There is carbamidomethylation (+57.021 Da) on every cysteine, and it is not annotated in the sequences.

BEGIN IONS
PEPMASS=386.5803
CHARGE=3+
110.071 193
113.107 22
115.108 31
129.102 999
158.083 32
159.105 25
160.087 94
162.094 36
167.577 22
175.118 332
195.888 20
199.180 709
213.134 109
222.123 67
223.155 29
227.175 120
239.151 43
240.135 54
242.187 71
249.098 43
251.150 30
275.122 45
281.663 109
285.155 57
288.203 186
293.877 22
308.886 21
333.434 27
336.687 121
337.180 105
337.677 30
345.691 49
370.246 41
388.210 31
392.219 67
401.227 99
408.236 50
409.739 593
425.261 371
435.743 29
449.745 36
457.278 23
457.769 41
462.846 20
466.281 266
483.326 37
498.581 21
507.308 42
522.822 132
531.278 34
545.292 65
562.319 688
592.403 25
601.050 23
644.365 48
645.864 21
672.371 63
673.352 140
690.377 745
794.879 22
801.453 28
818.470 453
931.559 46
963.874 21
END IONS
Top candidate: ILIKQHHIR
Probability: 99%
Monoisotopic mass: 1156.7193 Da
Error: -0.2 ppm
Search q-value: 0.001
Order not fixed by the main ion series: none
Peak assignments:
110.07: immonium H
175.12: y1
199.18: a2
213.13: y3 2+
223.16: int. HI-CO
227.18: b2
242.19: int. IK
251.15: int. HI
275.12: int. HH
281.66: y4 2+
288.20: y2
337.18: y5-NH3 2+
345.69: y5 2+
370.25: int. IKQ
388.21: int. HHI
401.23: y6-NH3 2+
408.24: y3-NH3
409.74: y6 2+
425.26: y3
457.77: y7-NH3 2+
466.28: y7 2+
483.33: int. LIKQ
522.82: y8 2+
531.28: int. KQHH
545.29: y4-NH3
562.32: y4
673.35: y5-NH3
690.38: y5
801.45: y6-NH3
818.47: y6
931.56: y7

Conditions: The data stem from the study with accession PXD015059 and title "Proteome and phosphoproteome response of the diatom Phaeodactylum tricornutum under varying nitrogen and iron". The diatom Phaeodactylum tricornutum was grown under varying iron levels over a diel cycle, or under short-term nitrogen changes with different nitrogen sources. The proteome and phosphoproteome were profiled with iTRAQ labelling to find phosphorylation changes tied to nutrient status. Protease for the digest: trypsin. Acquisition instrument: LTQ Orbitrap Velos.